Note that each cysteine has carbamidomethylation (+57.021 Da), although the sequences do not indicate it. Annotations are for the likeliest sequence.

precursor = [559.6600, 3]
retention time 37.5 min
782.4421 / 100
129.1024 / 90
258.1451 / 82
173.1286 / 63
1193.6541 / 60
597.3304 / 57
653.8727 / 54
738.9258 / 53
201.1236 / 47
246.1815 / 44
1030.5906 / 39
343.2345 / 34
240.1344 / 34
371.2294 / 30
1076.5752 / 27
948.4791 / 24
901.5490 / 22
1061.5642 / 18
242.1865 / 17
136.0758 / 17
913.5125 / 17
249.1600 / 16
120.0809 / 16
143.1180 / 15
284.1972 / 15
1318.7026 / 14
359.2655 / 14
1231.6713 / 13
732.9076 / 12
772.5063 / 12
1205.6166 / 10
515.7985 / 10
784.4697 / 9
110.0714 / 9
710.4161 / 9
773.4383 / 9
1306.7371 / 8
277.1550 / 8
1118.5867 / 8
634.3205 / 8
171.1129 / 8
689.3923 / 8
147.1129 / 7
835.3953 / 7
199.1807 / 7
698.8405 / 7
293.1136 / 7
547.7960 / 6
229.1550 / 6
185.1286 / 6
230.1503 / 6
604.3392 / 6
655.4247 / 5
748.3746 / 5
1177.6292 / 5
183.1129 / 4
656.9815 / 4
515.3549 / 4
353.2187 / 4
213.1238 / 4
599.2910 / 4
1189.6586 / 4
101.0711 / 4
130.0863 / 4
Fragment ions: 246.18 -> y2+ +KV; 359.27 -> y3+ +L; 515.35 -> y5+ +GV; 772.51 -> y7+ +TR; 901.55 -> y8+ +E; 1030.59 -> y9+ +E; 515.80 -> y9++; 1193.65 -> y10+ +Y; 597.33 -> y10++; 1306.74 -> y11+ +I; 653.87 -> y11++; 710.42 -> y12++ +L; 738.93 -> y13++ +G; 782.44 -> y14++ +S; 201.12 -> b2+ +IS; 258.15 -> b3+ +G; 371.23 -> b4+ +L; 1318.70 -> b12+; 229.16 -> y2-NH3+; 773.44 -> y14-H2O++; 183.11 -> b2-H2O+; 240.13 -> b3-H2O+; 353.22 -> b4-H2O+; 173.13 -> a2+; 230.15 -> a3+; 343.23 -> a4+; 143.12 -> internal GL-CO; 171.11 -> internal GL; 242.19 -> internal LK; 249.16 -> internal IY-CO; 277.16 -> internal IY; 284.20 -> internal GLI; 293.11 -> internal YE; 136.08 -> Y immonium
Match: ISGLIYEETRGVLKV
Confidence: 0.99
Modified residues: none
Monoisotopic mass: 1675.9509 Da
Matched intensity: 72%
Protein match: Histone H4 (H4C1, P62805)
Residues: 47-61
Organism: Homo sapiens
Precursor neutral mass: 1675.958 Da

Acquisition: Organism of origin: Homo sapiens. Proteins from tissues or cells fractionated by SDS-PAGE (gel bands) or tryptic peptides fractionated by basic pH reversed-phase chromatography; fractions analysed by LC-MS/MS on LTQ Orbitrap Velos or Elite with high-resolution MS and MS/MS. Recorded for this sample: clinical group: histologically normal; time: fetal; material: ovary; extract: basic reversed-phase peptide fractionation; method: basic reversed-phase fractionation, LTQ Orbitrap Velos; fraction: 13. Fragmentation technique: HCD.